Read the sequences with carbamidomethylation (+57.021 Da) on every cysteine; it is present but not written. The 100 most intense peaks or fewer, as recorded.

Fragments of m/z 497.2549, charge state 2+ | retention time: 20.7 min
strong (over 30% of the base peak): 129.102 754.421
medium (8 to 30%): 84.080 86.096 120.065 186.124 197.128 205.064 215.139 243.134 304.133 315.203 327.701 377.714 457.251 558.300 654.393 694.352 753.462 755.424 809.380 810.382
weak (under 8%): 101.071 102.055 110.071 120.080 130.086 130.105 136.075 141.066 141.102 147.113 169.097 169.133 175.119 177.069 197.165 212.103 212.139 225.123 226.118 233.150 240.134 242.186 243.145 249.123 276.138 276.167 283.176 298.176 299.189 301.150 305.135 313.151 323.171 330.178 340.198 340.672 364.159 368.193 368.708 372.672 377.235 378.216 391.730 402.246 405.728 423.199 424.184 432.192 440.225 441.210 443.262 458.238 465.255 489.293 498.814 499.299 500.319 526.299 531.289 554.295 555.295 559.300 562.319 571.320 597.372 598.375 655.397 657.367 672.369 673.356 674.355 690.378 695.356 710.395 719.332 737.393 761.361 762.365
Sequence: M[Oxidation]GVQSNKIT
Reliability: 0.99
Formula: C40H72N12O15S; Calculated monoisotopic mass: 992.4961 Da; Error: -0.8 ppm; Intensity explained: 25%; Cleavages seen: 5 of 8; Termini: one end was not made by the enzyme; Order not fixed by the main ion series: M1-G2, S5-K7
Explained peaks: L/I immonium (86.096), y2-H2O (215.139), b3 (304.133), b2 (205.064), K-NH3 immonium (84.080), y1 (120.065), b3-CH4SO (240.134), a3 (276.138), b4 (432.192), internal SNKI (443.262), y1-H2O (102.055), b7 (761.361), a2 (177.069), y2 (233.150), internal SNK (330.178), y6-NH3 (673.356), b2-CH4SO (141.066), b3 13C (305.135), y6 (690.378), b7 13C (762.365), y5 (562.319), b7-NH3^2 (372.672), internal QSNK (458.238), b4-CH4SO (368.193), y6-H2O (672.369), Q immonium (101.071), p-CH4SO^2 (465.255), y6-NH3 13C (674.355)

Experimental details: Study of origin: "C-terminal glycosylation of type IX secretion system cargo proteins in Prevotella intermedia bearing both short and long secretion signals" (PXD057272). Organism(s): Prevotella intermedia ATCC 25611 = DSM 20706. The sample: strain: ATCC 25611; medium: brain-heart infusion and tryptic soy broth with hemin, vitamin K and cysteine; time: 24 h growth. The protease here was trypsin. Instrument used: Orbitrap Fusion Lumos.